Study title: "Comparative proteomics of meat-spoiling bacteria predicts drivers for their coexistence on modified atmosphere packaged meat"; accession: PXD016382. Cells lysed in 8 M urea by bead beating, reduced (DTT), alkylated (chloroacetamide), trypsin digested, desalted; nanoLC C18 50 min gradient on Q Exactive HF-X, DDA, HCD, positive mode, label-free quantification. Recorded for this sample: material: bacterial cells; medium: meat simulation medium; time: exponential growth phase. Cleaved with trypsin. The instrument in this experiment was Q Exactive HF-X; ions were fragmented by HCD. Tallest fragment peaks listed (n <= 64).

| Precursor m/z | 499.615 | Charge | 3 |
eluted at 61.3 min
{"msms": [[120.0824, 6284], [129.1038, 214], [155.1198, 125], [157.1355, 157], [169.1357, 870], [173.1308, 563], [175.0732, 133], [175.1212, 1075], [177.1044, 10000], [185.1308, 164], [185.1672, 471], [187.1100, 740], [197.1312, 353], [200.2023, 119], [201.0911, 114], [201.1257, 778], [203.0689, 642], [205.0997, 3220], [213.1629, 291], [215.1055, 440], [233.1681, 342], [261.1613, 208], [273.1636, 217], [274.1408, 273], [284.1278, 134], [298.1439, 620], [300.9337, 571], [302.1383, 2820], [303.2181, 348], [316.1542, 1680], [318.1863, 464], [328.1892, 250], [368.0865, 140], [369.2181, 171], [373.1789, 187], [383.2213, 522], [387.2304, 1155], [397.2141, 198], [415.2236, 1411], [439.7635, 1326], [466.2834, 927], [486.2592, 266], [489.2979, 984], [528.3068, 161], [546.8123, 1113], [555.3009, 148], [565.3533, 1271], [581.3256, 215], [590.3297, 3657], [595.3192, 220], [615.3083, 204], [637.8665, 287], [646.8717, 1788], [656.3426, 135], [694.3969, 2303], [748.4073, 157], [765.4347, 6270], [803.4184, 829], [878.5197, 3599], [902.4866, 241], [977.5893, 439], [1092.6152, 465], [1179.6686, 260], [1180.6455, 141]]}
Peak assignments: y1 +R = 175.1212, y2 +K = 303.2181, y3 +Y = 466.2834, y4 +V = 565.3533, y5 +E = 694.3969, y6 +A = 765.4347, y6^2 = 383.2213, y7 +I = 878.5197, y7^2 = 439.7635, y8 +V = 977.5893, y8^2 = 489.2979, y9 +D = 1092.6152, y9^2 = 546.8123, y10^2 +S = 590.3297, y11^2 +L = 646.8717, b2 +GF = 205.0997, b3 +L = 318.1863, y6-NH3 = 748.4073, y10-H2O^2 = 581.3256, y11-H2O^2 = 637.8665, a2 = 177.1044, internal IA-CO = 157.1355, internal LS-CO = 173.1308, internal SD-CO = 175.0732, internal IA = 185.1308, internal VI-CO = 185.1672, internal DV-CO = 187.1100, internal AE = 201.0911, internal LS = 201.1257, internal SD = 203.0689, internal VI = 213.1629, internal DV = 215.1055, internal FL-CO = 233.1681, internal FL = 261.1613, internal SDV-H2O = 284.1278, internal LSD-H2O = 298.1439, internal SDV = 302.1383, internal LSD = 316.1542, internal DVI = 328.1892, internal LSDV = 415.2236, imm F = 120.0824
Candidate: GFLSDVIAEVYKR
Conf.: 0.99
Calculated monoisotopic mass: 1495.8035 Da
Intensity explained: 89%
Backbone bonds with an ion: 11 of 12
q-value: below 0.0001
Order not shown by the fragments: G1-F2